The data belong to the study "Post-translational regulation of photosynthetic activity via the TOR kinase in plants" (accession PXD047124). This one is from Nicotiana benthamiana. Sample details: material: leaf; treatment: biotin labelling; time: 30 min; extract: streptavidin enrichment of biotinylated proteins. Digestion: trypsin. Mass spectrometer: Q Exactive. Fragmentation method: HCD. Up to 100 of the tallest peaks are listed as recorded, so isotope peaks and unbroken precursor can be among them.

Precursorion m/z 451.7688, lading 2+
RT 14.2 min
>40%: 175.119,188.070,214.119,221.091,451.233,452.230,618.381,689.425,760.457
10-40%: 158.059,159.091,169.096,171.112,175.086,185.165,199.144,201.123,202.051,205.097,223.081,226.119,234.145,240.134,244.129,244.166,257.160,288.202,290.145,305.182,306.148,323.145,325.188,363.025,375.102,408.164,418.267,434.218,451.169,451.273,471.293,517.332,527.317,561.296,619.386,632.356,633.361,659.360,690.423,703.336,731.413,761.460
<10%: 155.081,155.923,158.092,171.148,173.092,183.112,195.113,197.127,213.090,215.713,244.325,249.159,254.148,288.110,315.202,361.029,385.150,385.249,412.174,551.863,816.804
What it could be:
* AAAATVLASK (99%)
Monoisotopic mass: 901.5233 Da | Mass error: -0.3 ppm | Intensity explained: 32% | Backbone bonds with an ion: 7 of 9 | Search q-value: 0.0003 | Observed mass: 901.523 Da | Residues the ladder does not order: S9-K10
Annotated peaks: 214.119 b3, 226.119 internal-AAT-H2O, 234.145 y2, 244.129 internal-AAT, 305.182 y3, 418.267 y4, 517.332 y5, 618.381 y6, 619.386 y6 isotope, 689.425 y7, 690.423 y7 isotope, 760.457 y8, 761.460 y8 isotope